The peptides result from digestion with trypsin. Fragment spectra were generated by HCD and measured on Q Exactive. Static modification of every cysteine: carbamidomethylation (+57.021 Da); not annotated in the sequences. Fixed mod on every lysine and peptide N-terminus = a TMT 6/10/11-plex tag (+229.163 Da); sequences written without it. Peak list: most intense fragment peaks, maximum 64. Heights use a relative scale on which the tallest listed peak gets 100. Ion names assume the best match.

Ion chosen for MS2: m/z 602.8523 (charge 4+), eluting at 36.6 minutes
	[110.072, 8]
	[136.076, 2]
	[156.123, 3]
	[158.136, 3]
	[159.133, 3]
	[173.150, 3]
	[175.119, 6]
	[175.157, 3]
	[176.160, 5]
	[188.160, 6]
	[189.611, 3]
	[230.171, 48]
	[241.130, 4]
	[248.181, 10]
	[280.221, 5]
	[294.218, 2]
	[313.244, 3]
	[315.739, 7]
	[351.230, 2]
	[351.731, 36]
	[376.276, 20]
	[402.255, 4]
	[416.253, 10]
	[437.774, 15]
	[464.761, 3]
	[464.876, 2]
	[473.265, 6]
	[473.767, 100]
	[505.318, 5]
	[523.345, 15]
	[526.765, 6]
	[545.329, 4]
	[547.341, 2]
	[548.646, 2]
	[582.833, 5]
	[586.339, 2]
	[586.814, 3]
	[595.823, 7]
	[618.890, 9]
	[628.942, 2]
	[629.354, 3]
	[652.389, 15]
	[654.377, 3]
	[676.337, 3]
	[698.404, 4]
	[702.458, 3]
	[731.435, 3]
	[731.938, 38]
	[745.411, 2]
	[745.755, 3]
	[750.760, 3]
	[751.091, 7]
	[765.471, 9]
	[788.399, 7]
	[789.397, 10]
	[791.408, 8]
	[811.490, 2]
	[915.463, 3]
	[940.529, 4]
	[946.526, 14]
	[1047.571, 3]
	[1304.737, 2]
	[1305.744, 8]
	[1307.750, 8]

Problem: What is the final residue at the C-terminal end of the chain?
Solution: Lysine (K).

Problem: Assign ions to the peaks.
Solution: 376.276 [y1], 523.345 [y2], 652.389 [y3], 765.471 [y4], 618.890 [y6++], 731.938 [y8++], 294.218 [b1++], 702.458 [b2], 351.731 [b2++], 416.253 [b3++], 946.526 [b4], 473.767 [b4++], 586.814 [b6++], 548.646 [b8+++], 586.339 [b9+++], 629.354 [b10+++], 464.761 [b4-H2O++], 698.404 [internal-PENK], 811.490 [internal-PENKI], 940.529 [internal-PENKIE], 230.171 [cleaved tag]

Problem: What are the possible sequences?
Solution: KDEDPENKIEFK - 0.99